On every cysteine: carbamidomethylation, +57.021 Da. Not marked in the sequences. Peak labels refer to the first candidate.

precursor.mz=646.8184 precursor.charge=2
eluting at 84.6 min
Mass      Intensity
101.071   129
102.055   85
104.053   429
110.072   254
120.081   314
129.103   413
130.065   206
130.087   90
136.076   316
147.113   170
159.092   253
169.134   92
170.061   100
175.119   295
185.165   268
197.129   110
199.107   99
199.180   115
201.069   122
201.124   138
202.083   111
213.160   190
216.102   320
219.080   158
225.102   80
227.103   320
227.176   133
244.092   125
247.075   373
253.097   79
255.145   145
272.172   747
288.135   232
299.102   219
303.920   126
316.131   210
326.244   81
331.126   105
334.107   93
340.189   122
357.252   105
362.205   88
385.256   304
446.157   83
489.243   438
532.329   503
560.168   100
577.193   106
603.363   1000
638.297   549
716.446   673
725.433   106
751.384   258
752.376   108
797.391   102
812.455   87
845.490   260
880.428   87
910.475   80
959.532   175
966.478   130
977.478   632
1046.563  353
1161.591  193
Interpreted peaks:
m/z 175.119: y1 +R
m/z 272.172: y2 +P
m/z 385.256: y3 +I
m/z 532.329: y4 +F
m/z 603.363: y5 +A
m/z 716.446: y6 +L
m/z 845.490: y7 +E
m/z 959.532: y8 +N
m/z 1046.563: y9 +S
m/z 1161.591: y10 +D
m/z 247.075: b2 +MD
m/z 334.107: b3 +S
m/z 577.193: b5 +NE
m/z 255.145: y2-NH3
m/z 560.168: b5-NH3
m/z 219.080: a2
m/z 202.083: internal-SN
m/z 244.092: internal-NE
m/z 331.126: internal-SNE
m/z 102.055: imm(E)
m/z 104.053: imm(M)
m/z 120.081: imm(F)
Interpretation: MDSNELAFIPR (confidence 0.99)
Chemical formula: C56H89N15O18S | Precursor error: -0.6 ppm | Matched intensity: 46% | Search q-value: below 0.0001

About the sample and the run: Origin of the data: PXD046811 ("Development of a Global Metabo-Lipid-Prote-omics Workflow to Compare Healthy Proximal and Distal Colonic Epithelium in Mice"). This sample is of Mus musculus origin. Proteins were cut into peptides with trypsin. Mass spectrometer Q Exactive HF-X, fragmentation HCD.